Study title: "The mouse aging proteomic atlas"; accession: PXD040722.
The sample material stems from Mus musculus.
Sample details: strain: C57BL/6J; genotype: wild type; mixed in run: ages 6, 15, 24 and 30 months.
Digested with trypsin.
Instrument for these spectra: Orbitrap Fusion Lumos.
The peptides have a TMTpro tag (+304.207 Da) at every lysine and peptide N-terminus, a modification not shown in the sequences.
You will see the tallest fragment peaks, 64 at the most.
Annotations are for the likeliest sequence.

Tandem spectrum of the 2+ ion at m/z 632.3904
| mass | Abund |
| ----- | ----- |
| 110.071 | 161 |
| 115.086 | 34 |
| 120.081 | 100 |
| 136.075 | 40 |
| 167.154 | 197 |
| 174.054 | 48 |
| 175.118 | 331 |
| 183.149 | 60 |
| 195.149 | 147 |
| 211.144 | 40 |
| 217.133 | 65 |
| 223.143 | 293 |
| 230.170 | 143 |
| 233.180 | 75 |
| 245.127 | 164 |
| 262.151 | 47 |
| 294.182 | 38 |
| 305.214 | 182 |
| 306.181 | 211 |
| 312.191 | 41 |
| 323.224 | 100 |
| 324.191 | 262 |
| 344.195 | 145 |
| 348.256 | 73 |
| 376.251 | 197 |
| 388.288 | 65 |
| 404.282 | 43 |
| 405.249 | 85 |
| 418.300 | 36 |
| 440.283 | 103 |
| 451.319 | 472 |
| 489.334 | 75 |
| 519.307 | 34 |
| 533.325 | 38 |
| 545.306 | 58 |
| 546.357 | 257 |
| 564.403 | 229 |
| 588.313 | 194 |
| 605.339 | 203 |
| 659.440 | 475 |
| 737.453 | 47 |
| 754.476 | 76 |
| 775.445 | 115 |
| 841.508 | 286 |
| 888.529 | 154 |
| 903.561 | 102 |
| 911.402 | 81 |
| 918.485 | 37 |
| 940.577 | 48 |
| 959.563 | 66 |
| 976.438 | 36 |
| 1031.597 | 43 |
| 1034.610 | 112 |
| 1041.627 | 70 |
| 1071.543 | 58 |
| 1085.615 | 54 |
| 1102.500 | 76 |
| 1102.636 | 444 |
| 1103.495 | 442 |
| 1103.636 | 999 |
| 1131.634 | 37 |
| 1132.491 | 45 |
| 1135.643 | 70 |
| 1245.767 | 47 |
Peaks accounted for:
120.081 → imm. F
175.118 → y1
245.127 → y2-NH3
262.151 → y2
305.214 → cleaved tag
344.195 → y3-NH3
348.256 → a1
376.251 → b1
489.334 → b2
546.357 → b3
588.313 → y5-NH3
605.339 → y5
659.440 → b4
775.445 → y7
888.529 → y8
903.561 → b6
Call: ALGIPFVSR, confident
Chemical formula: C53[13C]7H99N13[15N]2O14
Bond coverage: 7 of 8
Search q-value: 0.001
Source protein: 1-aminocyclopropane-1-carboxylate synthase-like protein 1 (Accs, A2AIG8)
Position in protein: 399-407
Protein's organism: Mus musculus
Measured neutral mass: 1262.766 Da
Order taken from the database: P5-F6